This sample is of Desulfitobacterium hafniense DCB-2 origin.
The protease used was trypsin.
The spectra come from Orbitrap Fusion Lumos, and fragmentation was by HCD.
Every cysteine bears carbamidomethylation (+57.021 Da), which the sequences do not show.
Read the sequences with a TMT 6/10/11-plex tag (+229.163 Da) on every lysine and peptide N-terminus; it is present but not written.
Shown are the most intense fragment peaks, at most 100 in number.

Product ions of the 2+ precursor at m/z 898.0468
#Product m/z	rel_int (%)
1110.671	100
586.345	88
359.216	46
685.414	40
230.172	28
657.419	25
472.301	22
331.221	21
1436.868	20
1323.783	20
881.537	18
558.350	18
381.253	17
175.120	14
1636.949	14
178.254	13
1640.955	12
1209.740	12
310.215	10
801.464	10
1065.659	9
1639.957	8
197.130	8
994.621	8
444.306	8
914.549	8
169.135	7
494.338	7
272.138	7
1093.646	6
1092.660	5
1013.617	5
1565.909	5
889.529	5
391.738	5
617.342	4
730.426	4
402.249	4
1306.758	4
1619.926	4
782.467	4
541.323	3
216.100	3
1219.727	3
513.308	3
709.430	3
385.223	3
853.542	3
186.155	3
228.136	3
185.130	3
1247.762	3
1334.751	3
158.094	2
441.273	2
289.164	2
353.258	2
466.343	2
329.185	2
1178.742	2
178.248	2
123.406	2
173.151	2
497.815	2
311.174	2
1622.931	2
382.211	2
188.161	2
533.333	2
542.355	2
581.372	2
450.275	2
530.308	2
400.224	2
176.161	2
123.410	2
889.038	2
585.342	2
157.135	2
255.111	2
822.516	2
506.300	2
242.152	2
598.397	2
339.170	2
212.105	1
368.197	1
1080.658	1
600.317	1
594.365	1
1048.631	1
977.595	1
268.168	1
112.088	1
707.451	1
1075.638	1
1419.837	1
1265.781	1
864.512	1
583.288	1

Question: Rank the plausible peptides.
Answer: ELNVPVIALSQLNR, probability 99%

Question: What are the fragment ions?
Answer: 112.088 is imm(R-NH3), 157.135 is int(IA-CO), 158.094 is y_1-NH3, 169.135 is int(VP-CO), 175.120 is y_1, 185.130 is int(IA), 197.130 is int(VP), 216.100 is int(SQ), 228.136 is int(LN), 230.172 is whole tag, 242.152 is int(QL), 272.138 is y_2-NH3, 289.164 is y_2, 310.215 is int(PVI), 311.174 is int(NVP), 329.185 is int(LSQ), 331.221 is a_1, 359.216 is b_1, 381.253 is int(PVIA), 385.223 is y_3-NH3, 400.224 is int(ALSQ), 402.249 is y_3, 444.306 is a_2, 472.301 is b_2, 494.338 is int(PVIAL), 530.308 is y_4, 558.350 is a_3, 581.372 is int(PVIALS), 586.345 is b_3, 600.317 is y_5-NH3, 617.342 is y_5, 657.419 is a_4, 685.414 is b_4, 730.426 is y_6, 782.467 is b_5, 801.464 is y_7, 853.542 is a_6, 864.512 is b_6-NH3, 881.537 is b_6, 889.038 is precursor-H2O++, 889.529 is precursor-NH3++, 914.549 is y_8, 977.595 is b_7-NH3, 994.621 is b_7, 1013.617 is y_9, 1048.631 is b_8-NH3, 1065.659 is b_8, 1092.660 is y_10-H2O, 1093.646 is y_10-NH3, 1110.671 is y_10, 1178.742 is b_9, 1209.740 is y_11, 1247.762 is b_10-H2O, 1265.781 is b_10, 1306.758 is y_12-NH3, 1323.783 is y_12, 1419.837 is y_13-NH3, 1436.868 is y_13

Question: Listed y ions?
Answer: y1, y2, y3, y4, y5, y6, y7, y8, y9, y10, y11, y12 and y13.

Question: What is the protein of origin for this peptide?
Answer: Replicative DNA helicase (Dhaf_4929, B8G0I7), residues 348 to 361.

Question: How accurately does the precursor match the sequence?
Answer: Error +12.5 ppm vs. calculated m/z 898.0356.

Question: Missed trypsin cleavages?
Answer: None were missed.